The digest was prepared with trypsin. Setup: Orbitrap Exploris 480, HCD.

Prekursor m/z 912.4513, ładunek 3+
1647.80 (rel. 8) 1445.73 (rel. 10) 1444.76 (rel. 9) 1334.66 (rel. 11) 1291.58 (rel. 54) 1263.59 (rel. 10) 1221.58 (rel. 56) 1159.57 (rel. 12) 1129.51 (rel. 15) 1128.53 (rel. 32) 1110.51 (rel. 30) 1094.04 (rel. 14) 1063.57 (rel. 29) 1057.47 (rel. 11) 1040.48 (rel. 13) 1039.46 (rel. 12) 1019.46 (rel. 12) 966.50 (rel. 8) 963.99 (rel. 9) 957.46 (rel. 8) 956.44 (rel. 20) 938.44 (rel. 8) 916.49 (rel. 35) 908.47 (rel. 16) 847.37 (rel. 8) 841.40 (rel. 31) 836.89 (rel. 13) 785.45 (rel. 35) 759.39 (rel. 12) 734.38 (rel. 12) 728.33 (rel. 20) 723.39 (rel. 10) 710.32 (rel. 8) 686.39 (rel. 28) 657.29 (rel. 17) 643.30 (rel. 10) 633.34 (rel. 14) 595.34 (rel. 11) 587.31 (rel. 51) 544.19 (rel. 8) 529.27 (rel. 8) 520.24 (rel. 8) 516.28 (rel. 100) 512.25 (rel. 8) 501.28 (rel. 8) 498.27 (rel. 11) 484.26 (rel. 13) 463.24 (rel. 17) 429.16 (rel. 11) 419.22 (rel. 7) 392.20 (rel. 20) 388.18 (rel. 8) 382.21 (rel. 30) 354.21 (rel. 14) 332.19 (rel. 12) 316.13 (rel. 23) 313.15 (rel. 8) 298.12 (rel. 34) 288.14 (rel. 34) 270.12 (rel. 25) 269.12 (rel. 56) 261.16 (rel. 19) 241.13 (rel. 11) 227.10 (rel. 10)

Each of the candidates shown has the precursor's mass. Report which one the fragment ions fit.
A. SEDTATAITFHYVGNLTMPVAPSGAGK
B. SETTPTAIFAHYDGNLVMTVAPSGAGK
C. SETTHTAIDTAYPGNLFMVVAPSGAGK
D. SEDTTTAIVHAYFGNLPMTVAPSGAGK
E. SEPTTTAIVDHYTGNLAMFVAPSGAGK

It's C: SETTHTAIDTAYPGNLFMVVAPSGAGK. b and y ions matched to peaks: 5 for A, 5 for B, 17 for C, 5 for D and 5 for E.

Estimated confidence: 98%
Explained peaks: y4+ = 332.19, y5+ = 419.22, y6+ = 516.28, y7+ = 587.31, y8+ = 686.39, y9+ = 785.45, y10+ = 916.49, y11+ = 1063.57, y15+ = 1444.76, b6+ = 657.29, b7+ = 728.33, b8+ = 841.40, b9+ = 956.44, b10+ = 1057.47, b11+ = 1128.53, b12+ = 1291.58, b16++ = 836.89, y6-H2O+ = 498.27, b7-H2O+ = 710.32, b10-H2O+ = 1039.46, b10-H2O++ = 520.24, b11-H2O+ = 1110.51, a12+ = 1263.59, int PGN = 269.12, int APSG = 313.15, int PGNL = 382.21, int LFM = 392.20